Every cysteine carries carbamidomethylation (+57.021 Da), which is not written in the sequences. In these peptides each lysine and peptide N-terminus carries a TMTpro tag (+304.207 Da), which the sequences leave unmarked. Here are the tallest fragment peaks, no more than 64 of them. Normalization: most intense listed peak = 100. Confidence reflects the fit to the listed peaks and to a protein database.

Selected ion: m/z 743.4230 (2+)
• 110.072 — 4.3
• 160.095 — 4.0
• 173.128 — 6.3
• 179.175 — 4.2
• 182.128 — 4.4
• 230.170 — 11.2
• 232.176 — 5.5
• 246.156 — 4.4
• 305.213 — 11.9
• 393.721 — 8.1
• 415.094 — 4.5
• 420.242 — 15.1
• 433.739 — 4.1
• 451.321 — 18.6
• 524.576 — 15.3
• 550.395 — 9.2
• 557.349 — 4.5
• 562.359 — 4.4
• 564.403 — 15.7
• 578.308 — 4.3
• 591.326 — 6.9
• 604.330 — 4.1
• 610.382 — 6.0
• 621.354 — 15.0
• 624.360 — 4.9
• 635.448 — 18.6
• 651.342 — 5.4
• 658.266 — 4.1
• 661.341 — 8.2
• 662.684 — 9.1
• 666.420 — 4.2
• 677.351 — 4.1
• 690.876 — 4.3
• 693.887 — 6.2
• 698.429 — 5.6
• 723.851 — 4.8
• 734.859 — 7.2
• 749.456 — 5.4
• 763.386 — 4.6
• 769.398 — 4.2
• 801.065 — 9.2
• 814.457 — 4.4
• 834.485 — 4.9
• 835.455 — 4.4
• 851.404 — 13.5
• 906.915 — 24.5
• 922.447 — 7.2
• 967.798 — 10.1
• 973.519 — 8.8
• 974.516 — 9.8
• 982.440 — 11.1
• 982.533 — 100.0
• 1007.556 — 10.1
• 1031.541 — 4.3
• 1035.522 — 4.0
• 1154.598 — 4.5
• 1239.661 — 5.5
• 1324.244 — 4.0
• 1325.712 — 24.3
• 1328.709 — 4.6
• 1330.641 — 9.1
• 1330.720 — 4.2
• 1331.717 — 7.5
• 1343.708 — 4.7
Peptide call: DASTGDAIK (almost certain)
Formula: C51[13C]14H110N12[15N]4O22; Calculated monoisotopic mass: 1484.8332 Da; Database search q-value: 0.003; Protein's organism: Homo sapiens; Measured neutral mass: 1484.831 Da
Explained peaks:
• 110.072 — 4.3 <?>
• 160.095 — 4.0 <?>
• 173.128 — 6.3 <?>
• 179.175 — 4.2 <?>
• 182.128 — 4.4 <?>
• 230.170 — 11.2 <?>
• 232.176 — 5.5 <?>
• 246.156 — 4.4 <?>
• 305.213 — 11.9 <whole tag>
• 393.721 — 8.1 <?>
• 415.094 — 4.5 <?>
• 420.242 — 15.1 <b1>
• 433.739 — 4.1 <?>
• 451.321 — 18.6 <y1>
• 524.576 — 15.3 <?>
• 550.395 — 9.2 <?>
• 557.349 — 4.5 <?>
• 562.359 — 4.4 <?>
• 564.403 — 15.7 <y2>
• 578.308 — 4.3 <b3>
• 591.326 — 6.9 <?>
• 604.330 — 4.1 <?>
• 610.382 — 6.0 <?>
• 621.354 — 15.0 <?>
• 624.360 — 4.9 <?>
• 635.448 — 18.6 <y3>
• 651.342 — 5.4 <?>
• 658.266 — 4.1 <?>
• 661.341 — 8.2 <b4-18>
• 662.684 — 9.1 <?>
• 666.420 — 4.2 <?>
• 677.351 — 4.1 <?>
• 690.876 — 4.3 <?>
• 693.887 — 6.2 <?>
• 698.429 — 5.6 <?>
• 723.851 — 4.8 <?>
• 734.859 — 7.2 <?>
• 749.456 — 5.4 <?>
• 763.386 — 4.6 <?>
• 769.398 — 4.2 <?>
• 801.065 — 9.2 <?>
• 814.457 — 4.4 <?>
• 834.485 — 4.9 <?>
• 835.455 — 4.4 <?>
• 851.404 — 13.5 <b6>
• 906.915 — 24.5 <?>
• 922.447 — 7.2 <b7>
• 967.798 — 10.1 <?>
• 973.519 — 8.8 <?>
• 974.516 — 9.8 <?>
• 982.440 — 11.1 <?>
• 982.533 — 100.0 <?>
• 1007.556 — 10.1 <?>
• 1031.541 — 4.3 <?>
• 1035.522 — 4.0 <b8>
• 1154.598 — 4.5 <?>
• 1239.661 — 5.5 <?>
• 1324.244 — 4.0 <?>
• 1325.712 — 24.3 <?>
• 1328.709 — 4.6 <?>
• 1330.641 — 9.1 <?>
• 1330.720 — 4.2 <?>
• 1331.717 — 7.5 <?>
• 1343.708 — 4.7 <?>

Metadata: The sample analysed here came from Homo sapiens. Recorded for this sample: run type: fraction series; material: spinal cord tissue; extract: high-pH reversed-phase peptide fraction; fraction: 58. Protein cleavage by trypsin. Instrument and fragmentation method: Orbitrap Astral, HCD.